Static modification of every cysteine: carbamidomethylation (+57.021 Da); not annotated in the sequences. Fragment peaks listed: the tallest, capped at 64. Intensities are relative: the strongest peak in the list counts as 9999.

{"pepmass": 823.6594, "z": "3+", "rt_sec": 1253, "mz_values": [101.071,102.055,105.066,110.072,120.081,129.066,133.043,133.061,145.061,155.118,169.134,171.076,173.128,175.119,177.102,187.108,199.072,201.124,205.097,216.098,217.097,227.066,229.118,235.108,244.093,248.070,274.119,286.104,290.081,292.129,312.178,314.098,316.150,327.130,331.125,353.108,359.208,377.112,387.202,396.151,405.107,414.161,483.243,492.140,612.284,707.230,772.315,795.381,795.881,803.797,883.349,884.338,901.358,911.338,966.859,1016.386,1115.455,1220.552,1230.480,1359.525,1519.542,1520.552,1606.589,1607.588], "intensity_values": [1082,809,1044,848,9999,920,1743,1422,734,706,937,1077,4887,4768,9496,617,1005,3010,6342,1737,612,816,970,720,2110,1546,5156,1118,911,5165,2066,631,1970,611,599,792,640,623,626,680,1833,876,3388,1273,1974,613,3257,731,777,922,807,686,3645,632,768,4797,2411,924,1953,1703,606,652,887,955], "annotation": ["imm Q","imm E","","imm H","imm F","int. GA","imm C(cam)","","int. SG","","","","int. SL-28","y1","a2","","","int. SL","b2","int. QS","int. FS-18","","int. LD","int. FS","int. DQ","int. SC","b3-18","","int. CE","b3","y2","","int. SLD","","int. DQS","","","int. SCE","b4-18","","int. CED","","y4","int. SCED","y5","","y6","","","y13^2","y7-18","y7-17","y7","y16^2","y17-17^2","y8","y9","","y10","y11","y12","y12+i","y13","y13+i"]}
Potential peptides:
1) GFSLDQSGASCEDVDECEGNHR | 0.99
PTMs: only the fixed ones
Chemical formula: C96H145N31O42S2
Calculated mass: 2467.9605 Da
Explained intensity: 86%
Bond coverage: 15 of 21
Residues whose order the peaks leave open: G1-F2, L4-Q6, S7-A9, G19-N20

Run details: The biological source of the sample is Mus musculus. Sample details: material: plantaris tendon; genotype: wild type; treatment: mechanical overload; time: 14 days overload; extract: 4 M guanidine-HCl soluble fraction. The proteins were cleaved with trypsin. Instrument used: Q Exactive.